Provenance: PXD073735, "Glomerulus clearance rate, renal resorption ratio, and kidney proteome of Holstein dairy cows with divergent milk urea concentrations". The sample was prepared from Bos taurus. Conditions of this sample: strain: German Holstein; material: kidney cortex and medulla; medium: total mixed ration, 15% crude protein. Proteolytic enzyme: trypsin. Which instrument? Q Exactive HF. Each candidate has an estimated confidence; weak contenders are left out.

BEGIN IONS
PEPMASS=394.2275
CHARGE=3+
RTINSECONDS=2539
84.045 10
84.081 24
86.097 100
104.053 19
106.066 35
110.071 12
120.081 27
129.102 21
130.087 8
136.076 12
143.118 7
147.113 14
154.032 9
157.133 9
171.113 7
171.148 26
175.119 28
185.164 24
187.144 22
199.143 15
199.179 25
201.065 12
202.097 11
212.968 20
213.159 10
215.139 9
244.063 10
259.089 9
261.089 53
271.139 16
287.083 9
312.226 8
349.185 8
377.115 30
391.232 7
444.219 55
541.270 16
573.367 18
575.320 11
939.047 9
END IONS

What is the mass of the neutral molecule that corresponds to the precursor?
Using (m/z − 1.00728) × 3, the mass is 1179.661 Da.

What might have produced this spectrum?
VVLINTPPGDR [0.99]

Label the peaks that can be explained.
Imm-L/I (86.097), a2 (171.148), y1 (175.119), b2 (199.143), y5++ (271.139), b3 (312.226), y4 (444.219), y5 (541.270)

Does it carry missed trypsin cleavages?
No, none.

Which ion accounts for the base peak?
Ion: Imm-L/I. m/z: 86.097. Corresponds to the immonium ion of leucine or isoleucine.

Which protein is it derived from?
Putative hydroxypyruvate isomerase (HYI, E1BAZ4), residues 59 to 69.